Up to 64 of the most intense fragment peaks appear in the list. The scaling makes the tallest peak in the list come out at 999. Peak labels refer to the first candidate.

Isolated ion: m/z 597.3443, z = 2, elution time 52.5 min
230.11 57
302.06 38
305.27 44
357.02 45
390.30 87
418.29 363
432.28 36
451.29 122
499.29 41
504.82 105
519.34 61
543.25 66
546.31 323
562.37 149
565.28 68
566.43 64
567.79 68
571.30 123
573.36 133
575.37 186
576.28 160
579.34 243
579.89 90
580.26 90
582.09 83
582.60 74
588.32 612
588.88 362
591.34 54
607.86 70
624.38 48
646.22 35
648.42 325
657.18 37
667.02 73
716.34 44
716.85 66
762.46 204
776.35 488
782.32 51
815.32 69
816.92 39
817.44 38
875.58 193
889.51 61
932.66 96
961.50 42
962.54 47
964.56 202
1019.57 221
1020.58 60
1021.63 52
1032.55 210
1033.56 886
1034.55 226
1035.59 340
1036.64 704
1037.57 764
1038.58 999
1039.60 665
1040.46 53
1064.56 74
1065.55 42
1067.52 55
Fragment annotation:
- y4, 432.28
- y5, 546.31
- y7, 776.35
- b1, 418.29
- b2, 519.34
- b3, 648.42
- b4, 762.46
- b5, 875.58
- b6, 932.66
- b7, 1019.57
- a1, 390.30
- precursor-18^2+, 588.32
- b7 13C, 1020.58
Proposed peptide: (+304.21)-ITENLGSR
Match confidence: 99%
Competing matches: nothing close
Modifications: a TMTpro tag on the N-terminus
Share of listed intensity explained: 27%
Backbone bonds with an ion: 7 of 7
Source protein: NADPH:quinone reductase (KY5_7001, A0A291QJW8)
Location: 274-281

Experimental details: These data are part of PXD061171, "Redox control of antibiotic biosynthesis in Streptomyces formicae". Species: Streptomyces formicae. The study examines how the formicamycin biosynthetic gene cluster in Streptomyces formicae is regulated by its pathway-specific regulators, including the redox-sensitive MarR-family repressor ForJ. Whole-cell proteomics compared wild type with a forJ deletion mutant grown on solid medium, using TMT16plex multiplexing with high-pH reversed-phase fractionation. Recorded for this sample: material: whole-cell biomass; medium: SFM agar; time: 5 days growth. Peptides were generated by digestion with trypsin. Fragmentation by CID; spectra measured on Orbitrap Eclipse. Fragment tolerance: 0.5 m/z.